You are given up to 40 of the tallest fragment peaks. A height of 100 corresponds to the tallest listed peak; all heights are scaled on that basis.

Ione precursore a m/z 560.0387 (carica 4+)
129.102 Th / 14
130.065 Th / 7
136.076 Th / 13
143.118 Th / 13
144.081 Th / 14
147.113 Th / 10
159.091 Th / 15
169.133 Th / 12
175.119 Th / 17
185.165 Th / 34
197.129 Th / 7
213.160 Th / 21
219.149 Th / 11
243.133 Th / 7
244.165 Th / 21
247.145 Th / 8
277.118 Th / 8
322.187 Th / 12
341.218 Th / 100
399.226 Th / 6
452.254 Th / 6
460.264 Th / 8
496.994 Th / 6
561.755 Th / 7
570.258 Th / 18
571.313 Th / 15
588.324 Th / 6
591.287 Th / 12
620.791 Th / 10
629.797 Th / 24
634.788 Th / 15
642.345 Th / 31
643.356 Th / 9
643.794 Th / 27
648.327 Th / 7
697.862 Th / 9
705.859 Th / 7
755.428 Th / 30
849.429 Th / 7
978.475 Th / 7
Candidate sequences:
#1 DK[Carboxymethyl]QWHLEGSFPVLATEPPK | 0.35
Neutral mass: 2236.126 Da
Interpreted peaks:
ion	m/z
y1-18	129.102
y1	147.113
imm. W	159.091
internal-PV-28	169.133
internal-VL-28	185.165
internal-PV	197.129
internal-VL	213.160
internal-LE	243.133
y2	244.165
y3	341.218
y4-18	452.254
b9^2+	570.258
y5	571.313
b10-18^2+	634.788
y6	642.345
b10^2+	643.794
y7	755.428

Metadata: The material is from Homo sapiens. The sample: material: lens fiber cells; extract: urea-insoluble fraction; lens region: outer nucleus. Proteins were digested with trypsin. Tandem mass spectra were obtained on Q Exactive by means of HCD fragmentation.